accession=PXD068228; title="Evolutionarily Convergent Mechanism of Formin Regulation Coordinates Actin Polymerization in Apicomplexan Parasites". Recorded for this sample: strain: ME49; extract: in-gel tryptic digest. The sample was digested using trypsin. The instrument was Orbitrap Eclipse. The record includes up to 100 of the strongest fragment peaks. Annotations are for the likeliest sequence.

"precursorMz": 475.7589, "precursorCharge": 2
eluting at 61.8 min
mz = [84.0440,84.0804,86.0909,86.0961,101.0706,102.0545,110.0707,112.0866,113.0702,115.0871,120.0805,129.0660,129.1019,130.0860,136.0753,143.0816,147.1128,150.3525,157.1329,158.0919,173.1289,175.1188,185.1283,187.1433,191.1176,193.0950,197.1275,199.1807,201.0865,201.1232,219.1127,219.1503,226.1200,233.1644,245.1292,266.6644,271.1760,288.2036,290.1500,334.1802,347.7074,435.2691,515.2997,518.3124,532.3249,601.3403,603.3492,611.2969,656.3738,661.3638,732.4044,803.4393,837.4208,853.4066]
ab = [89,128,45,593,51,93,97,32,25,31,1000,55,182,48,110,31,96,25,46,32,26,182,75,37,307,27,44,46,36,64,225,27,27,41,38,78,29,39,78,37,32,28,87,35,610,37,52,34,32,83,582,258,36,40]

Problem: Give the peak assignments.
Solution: 175.1188 (y(1) +R) | 288.2036 (y(2) +L) | 435.2691 (y(3) +F) | 532.3249 (y(4) +P) | 266.6644 (y(4)(2+)) | 661.3638 (y(5) +E) | 732.4044 (y(6) +A) | 803.4393 (y(7) +A) | 219.1127 (b(2) +FA) | 290.1500 (b(3) +A) | 158.0919 (y(1)-17) | 271.1760 (y(2)-17) | 515.2997 (y(4)-17) | 191.1176 (a(2)) | 115.0871 (int AA-28) | 143.0816 (int AA) | 201.0865 (int AE) | 245.1292 (int PF) | 84.0440 (immonium E-18) | 86.0961 (immonium L/I) | 102.0545 (immonium E) | 112.0866 (immonium R-17) | 120.0805 (immonium F)

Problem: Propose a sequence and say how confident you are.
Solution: FAAEPFLR (99%)

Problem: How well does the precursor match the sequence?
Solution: That is an error of +1.2 ppm, since the calculated m/z is 475.7584.

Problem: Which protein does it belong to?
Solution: Uncharacterized protein (TGME49_214140, S8EW31), residues 1956 to 1963.

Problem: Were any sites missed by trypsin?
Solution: None.

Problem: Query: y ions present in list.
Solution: y1, y2, y3, y4, y5, y6 and y7.